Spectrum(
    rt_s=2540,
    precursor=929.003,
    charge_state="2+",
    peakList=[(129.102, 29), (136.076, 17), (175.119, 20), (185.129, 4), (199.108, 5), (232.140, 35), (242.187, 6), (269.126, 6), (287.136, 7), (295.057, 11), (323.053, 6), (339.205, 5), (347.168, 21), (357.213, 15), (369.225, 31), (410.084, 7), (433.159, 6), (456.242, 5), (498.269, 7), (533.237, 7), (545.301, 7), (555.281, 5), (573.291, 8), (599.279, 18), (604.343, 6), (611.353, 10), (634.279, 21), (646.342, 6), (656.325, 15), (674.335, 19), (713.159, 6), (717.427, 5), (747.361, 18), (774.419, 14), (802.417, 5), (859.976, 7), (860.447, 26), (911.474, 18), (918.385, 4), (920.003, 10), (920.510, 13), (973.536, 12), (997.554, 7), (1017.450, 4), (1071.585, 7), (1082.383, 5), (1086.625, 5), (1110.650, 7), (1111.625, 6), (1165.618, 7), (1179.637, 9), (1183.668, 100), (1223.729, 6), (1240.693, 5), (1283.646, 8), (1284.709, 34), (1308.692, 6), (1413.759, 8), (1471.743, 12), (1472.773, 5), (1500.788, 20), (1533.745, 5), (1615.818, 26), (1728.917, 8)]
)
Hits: {"KLDSETPLLLITADDGR": "99%"}
Mods: none
Chemical formula: C80H137N21O29
Explained intensity: 61%
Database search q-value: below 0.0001
Neutral mass: 1855.991 Da
Explained peaks:
y1 175.119
internal-TP 199.108
y2 232.140
b2 242.187
b3-18 339.205
y3 347.168
b3 357.213
internal-DSET 433.159
y5 533.237
b5-18 555.281
b5 573.291
y6 634.279
a6 646.342
b6-18 656.325
b6 674.335
y7 747.361
y8 860.447
p-18^2 920.003
p-18^2 iso1 920.510
y9 973.536
b9 997.554
y10 1086.625
b10 1110.650
y11 1183.668
b11 1223.729
y12 1284.709
y13 1413.759
y14 1500.788
y15 1615.818
y16 1728.917

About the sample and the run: Proteolytic enzyme: trypsin. Instrument used: Q Exactive.